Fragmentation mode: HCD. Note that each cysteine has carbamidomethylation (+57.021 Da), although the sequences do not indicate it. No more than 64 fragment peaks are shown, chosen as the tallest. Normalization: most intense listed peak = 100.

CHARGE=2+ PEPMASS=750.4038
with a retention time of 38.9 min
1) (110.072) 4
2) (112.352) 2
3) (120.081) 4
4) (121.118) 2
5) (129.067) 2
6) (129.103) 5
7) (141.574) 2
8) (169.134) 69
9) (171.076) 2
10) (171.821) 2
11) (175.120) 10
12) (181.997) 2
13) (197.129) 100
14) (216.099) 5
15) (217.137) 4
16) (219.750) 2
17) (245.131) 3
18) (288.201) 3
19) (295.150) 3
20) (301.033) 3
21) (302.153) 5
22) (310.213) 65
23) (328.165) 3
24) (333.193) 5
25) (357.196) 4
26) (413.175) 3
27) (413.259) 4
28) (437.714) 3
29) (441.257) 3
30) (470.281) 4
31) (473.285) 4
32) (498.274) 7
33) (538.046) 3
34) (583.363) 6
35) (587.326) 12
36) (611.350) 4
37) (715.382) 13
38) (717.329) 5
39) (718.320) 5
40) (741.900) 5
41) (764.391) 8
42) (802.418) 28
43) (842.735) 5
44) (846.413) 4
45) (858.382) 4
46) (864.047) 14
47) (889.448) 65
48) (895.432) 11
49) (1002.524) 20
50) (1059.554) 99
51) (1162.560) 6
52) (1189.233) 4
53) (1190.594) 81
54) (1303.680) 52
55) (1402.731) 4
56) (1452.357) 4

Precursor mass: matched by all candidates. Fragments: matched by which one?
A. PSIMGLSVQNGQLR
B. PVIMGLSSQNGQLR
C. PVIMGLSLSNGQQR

Candidate B.

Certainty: very high
Identified fragments: 197.129: b2 | 1059.554: y10 | 1190.594: y11 | 169.134: a2 | 889.448: y8 | 310.213: b3 | 1303.680: y12 | 802.418: y7 | 1002.524: y9 | 715.382: y6 | 587.326: y5 | 175.120: y1 | 498.274: b5 | 583.363: a6 | 741.900: precursor-NH3^2+ | 302.153: internal IMG | 216.099: internal SQ | 413.259: a4 | 217.137: internal IM-CO | 473.285: y4 | 470.281: a5 | 611.350: b6 | 1402.731: y13 | 441.257: b4 | 288.201: y2 | 245.131: internal IM